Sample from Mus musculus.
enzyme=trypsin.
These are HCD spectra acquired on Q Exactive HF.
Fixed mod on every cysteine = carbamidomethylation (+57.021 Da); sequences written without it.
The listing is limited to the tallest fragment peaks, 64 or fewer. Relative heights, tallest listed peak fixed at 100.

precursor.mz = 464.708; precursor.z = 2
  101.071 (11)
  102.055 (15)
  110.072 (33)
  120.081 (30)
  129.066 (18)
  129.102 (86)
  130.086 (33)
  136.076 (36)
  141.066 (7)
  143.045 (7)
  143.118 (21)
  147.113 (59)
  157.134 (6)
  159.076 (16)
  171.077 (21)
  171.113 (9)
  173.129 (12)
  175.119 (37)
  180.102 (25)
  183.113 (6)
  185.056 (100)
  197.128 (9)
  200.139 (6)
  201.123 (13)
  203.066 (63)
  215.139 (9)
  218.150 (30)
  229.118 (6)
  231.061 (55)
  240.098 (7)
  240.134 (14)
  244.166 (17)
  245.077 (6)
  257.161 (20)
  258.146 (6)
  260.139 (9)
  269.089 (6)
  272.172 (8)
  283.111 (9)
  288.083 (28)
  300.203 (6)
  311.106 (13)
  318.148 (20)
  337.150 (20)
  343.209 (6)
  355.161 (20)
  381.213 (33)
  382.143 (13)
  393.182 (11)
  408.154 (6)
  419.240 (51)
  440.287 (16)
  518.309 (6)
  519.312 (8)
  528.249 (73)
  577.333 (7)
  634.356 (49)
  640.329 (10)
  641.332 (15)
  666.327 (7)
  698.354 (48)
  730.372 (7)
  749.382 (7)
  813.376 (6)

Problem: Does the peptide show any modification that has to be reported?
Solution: Yes, as follows: oxidation on M5.

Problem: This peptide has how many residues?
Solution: The peptide has 8 residues.

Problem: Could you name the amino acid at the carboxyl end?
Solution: Residue: lysine (K).

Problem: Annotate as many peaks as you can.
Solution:
- y1-18, 129.10
- y4, 528.25
- a2, 203.07
- y1, 147.11
- b2, 231.06
- y6-64, 634.36
- y6, 698.35
- imm. Y, 136.08
- y1-17, 130.09
- y3, 381.21
- y2, 218.15
- b3, 288.08
- internal GIM(+15.99), 318.15
- y5, 641.33
- internal M(+15.99)YA, 382.14
- y2-17, 201.12
- y7-64, 749.38
- y5-64, 577.33
- y7, 813.38
- y2-18, 200.14

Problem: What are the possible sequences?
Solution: DDGIM(+15.99)YAK
Reliability: 99%
Alternative assignments: none in contention

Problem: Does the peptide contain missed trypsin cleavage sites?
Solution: Missed cleavages: none.

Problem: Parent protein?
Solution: Neutral cholesterol ester hydrolase 1 (Nceh1, Q8BLF1), residues 352 to 359.

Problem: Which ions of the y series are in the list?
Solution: y1, y2, y3, y4, y5, y6 and y7.